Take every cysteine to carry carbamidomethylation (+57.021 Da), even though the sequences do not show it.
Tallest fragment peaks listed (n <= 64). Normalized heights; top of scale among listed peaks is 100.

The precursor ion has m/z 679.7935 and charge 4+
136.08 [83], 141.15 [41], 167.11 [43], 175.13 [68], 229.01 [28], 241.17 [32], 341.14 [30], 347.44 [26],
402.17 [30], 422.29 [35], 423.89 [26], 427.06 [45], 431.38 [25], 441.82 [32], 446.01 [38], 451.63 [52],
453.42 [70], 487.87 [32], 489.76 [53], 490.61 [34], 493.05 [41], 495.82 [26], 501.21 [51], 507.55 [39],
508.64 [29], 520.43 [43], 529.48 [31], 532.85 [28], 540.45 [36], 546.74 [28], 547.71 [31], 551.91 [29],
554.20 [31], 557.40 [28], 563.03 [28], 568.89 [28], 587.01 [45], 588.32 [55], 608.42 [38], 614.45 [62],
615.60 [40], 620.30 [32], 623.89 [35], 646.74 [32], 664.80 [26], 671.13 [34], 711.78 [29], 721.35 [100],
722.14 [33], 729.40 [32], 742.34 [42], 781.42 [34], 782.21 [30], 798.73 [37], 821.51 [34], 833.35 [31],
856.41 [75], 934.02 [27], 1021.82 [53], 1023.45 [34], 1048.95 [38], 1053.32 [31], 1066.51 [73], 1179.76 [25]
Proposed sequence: unknown

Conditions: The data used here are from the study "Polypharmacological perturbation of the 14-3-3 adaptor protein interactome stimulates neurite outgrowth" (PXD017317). The sample was prepared from Rattus norvegicus. Digestion was done with trypsin. The experiment used Orbitrap Fusion as its mass spectrometer. Fragment masses are of low resolution, good to about 0.5 m/z.